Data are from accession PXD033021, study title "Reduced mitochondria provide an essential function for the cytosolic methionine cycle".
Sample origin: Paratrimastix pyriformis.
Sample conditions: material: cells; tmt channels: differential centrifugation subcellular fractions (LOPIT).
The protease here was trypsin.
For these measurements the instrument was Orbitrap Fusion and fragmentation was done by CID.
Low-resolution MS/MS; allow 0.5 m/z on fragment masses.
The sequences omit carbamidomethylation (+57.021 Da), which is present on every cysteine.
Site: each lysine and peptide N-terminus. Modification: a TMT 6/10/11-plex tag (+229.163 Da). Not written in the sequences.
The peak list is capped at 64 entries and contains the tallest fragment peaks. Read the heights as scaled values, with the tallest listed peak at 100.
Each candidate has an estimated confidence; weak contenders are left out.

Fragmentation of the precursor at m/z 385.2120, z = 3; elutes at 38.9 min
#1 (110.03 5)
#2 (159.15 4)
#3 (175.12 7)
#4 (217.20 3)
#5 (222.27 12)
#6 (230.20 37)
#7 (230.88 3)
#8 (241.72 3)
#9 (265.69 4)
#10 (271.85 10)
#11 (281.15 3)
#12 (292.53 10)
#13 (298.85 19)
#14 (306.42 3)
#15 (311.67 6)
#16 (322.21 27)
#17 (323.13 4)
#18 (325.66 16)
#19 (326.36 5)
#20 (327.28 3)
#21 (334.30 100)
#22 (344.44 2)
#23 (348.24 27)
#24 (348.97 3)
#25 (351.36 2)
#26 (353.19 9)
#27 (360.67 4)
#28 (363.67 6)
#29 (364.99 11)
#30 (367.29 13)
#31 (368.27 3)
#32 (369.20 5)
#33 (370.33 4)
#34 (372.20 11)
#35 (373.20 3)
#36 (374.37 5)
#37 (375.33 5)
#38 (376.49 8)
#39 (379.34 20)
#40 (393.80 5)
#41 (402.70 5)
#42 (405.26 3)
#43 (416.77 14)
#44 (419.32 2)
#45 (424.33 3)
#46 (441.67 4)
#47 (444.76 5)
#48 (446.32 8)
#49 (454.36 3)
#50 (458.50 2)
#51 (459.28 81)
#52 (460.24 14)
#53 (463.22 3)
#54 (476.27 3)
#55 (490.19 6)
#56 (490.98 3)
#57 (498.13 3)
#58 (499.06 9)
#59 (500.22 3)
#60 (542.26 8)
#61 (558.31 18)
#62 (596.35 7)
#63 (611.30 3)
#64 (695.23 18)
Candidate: AAWHHFR
Posterior probability: 98%
Other candidates: none
Modified residues: only the fixed ones; Chemical formula: C52[13C]4H77N16[15N]O10; Share of listed intensity explained: 48%; Protein match: Uncharacterized protein (PAPYR_4589, A0ABQ8UQA8); Location: 485-491; Organism: Paratrimastix pyriformis; Observed mass: 1152.614 Da; Order not shown by the fragments: A1-A2
Peak identities: {"y1": 175.12, "y2": 322.21, "y3": 459.28, "y3++": 230.20, "y4": 596.35, "y4++": 298.85, "b2": 372.20, "b3": 558.31, "b4": 695.23, "b4++": 348.24, "b5++": 416.77, "precursor-H2O+++": 379.34, "imm H": 110.03, "imm W": 159.15, "b2 isotope": 373.20, "y3 isotope": 460.24}